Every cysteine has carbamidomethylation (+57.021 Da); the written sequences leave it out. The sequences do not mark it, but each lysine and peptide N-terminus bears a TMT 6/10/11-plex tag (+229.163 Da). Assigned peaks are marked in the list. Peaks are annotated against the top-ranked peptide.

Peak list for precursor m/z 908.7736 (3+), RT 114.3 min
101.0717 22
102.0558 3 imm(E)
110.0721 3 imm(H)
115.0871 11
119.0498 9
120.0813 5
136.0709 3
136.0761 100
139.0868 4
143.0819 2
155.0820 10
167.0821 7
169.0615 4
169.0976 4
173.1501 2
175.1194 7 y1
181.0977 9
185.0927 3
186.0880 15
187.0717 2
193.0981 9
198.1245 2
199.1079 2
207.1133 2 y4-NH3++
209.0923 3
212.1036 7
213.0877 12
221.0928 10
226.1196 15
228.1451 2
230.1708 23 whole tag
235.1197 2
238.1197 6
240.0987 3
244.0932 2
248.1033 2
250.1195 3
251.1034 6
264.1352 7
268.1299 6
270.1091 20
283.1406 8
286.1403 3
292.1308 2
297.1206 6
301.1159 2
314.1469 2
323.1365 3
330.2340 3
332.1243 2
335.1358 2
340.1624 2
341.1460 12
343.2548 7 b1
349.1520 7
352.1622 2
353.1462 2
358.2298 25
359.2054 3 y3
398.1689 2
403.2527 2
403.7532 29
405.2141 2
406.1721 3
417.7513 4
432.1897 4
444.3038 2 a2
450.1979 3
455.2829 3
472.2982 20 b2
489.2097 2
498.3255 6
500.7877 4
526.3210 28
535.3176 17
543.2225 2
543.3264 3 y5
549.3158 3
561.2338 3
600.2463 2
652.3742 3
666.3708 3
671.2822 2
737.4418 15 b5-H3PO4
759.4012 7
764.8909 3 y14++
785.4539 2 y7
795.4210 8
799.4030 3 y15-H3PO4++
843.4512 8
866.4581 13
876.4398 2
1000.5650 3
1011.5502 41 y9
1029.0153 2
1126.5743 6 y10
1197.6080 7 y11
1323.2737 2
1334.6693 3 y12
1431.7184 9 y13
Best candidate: LEPVS[+79.9663]PPS[+79.9663]PPHADPELELAPSR
Confidence: confident
Other possibilities: -
Theoretical neutral mass: 2723.2812 Da
Observed mass: 2723.299 Da
Order taken from the database: P3-S8, P14-E15, L16-E17, L18-A19, P20-S21

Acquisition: The analysed material came from Mus musculus. Peptides were generated by digestion with trypsin. Which fragmentation method? HCD.